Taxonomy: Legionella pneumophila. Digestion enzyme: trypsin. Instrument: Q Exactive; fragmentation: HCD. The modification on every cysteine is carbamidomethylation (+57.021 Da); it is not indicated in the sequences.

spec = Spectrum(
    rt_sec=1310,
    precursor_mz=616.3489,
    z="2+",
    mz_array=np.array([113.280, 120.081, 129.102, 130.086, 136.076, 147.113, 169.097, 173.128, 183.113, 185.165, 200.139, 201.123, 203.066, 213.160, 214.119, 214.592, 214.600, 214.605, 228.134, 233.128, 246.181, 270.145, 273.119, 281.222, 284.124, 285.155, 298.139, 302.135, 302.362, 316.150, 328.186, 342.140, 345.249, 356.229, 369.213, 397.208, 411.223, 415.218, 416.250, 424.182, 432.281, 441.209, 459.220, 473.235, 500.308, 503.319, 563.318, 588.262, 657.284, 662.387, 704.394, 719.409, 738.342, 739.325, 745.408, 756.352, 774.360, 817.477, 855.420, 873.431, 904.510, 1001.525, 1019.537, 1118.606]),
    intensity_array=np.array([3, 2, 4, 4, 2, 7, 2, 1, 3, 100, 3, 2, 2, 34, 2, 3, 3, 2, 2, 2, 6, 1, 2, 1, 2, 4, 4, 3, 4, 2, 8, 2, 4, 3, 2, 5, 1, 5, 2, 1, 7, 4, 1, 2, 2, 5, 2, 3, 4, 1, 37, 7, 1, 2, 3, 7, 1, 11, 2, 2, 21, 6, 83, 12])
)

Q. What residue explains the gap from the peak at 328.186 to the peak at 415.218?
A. Delta = 87.032; match: serine (S) (residue mass 87.032).

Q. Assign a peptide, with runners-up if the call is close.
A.
1. IVDSLSNASVVK (99%)

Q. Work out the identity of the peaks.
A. 129.102 y1-H2O, 130.086 y1-NH3, 147.113 y1, 173.128 internal SL-CO, 183.113 internal SL-H2O, 185.165 a2, 201.123 internal SL, 203.066 internal DS, 213.160 b2, 246.181 y2, 273.119 internal SNA, 284.124 internal VDS-H2O, 298.139 internal DSL-H2O, 302.135 internal VDS, 316.150 internal DSL, 328.186 b3, 345.249 y3, 397.208 b4-H2O, 415.218 b4, 432.281 y4, 503.319 y5, 704.394 y7, 817.477 y8, 904.510 y9, 1001.525 y10-H2O, 1019.537 y10, 1118.606 y11

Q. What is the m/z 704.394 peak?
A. The identity of the m/z 704.394 peak is y7: the last 7 residues (SNASVVK), charge 1+.